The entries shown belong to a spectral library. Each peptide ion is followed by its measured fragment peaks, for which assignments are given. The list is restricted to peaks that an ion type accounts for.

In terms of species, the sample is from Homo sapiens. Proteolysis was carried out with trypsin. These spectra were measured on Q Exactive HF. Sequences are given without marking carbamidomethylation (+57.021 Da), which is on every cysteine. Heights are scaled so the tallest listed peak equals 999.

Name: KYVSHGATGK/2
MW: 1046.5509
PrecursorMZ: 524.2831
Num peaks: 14
110.072 72 imm(H)
129.102 999 y1-H2O
136.076 74 imm(Y)
147.114 108 y1
204.135 108 y2
305.181 94 y3
433.241 249 y5
515.762 65 prec-NH3++
516.262 81 prec-NH3++ 13C
552.286 61 y6-H2O
570.302 82 y6
657.328 251 y7
756.402 217 y8
919.458 120 y9
Chance of being right: 99%